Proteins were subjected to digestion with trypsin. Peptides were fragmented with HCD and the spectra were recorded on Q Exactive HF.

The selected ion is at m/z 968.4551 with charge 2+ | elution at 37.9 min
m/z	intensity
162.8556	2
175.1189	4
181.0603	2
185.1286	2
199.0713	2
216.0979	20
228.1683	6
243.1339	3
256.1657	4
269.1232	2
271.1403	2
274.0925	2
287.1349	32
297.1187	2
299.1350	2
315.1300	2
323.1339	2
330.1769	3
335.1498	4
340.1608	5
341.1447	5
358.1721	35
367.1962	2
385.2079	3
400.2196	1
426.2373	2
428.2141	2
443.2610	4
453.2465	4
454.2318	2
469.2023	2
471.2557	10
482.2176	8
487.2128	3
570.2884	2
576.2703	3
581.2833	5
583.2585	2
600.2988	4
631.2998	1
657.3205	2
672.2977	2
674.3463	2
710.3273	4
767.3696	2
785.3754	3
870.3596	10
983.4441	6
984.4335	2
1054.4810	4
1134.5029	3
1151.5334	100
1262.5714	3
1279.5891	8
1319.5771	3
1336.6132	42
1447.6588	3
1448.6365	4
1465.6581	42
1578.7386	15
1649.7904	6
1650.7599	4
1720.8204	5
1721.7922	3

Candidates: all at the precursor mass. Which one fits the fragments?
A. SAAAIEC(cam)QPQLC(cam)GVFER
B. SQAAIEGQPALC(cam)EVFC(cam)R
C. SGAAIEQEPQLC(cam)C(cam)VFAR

The answer is B, SQAAIEGQPALC(cam)EVFC(cam)R. Matched b and y ions stand at 1 for A, 23 for B and 8 for C.

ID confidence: near certain, 99%
Fragment annotation:
m/z 175.1189: y1
m/z 185.1286: int(AI)
m/z 199.0713: b2-NH3
m/z 216.0979: b2
m/z 243.1339: int(IE)
m/z 256.1657: int(AAI)
m/z 269.1232: b3-H2O
m/z 271.1403: int(QAA)
m/z 287.1349: b3
m/z 297.1187: int(EGQ-H2O)
m/z 315.1300: int(EGQ)
m/z 330.1769: a4
m/z 335.1498: y2
m/z 340.1608: b4-H2O
m/z 341.1447: b4-NH3
m/z 358.1721: b4
m/z 385.2079: int(AAIE)
m/z 428.2141: int(IEGQ)
m/z 443.2610: a5
m/z 453.2465: b5-H2O
m/z 454.2318: b5-NH3
m/z 471.2557: b5
m/z 482.2176: y3
m/z 576.2703: y9++
m/z 581.2833: y4
m/z 600.2988: b6
m/z 631.2998: y10-H2O++
m/z 657.3205: b7
m/z 710.3273: y5
m/z 767.3696: b8-H2O
m/z 785.3754: b8
m/z 870.3596: y6
m/z 983.4441: y7
m/z 1054.4810: y8
m/z 1134.5029: y9-NH3
m/z 1151.5334: y9
m/z 1262.5714: y10-NH3
m/z 1279.5891: y10
m/z 1319.5771: y11-NH3
m/z 1336.6132: y11
m/z 1448.6365: y12-NH3
m/z 1465.6581: y12
m/z 1578.7386: y13
m/z 1649.7904: y14
m/z 1720.8204: y15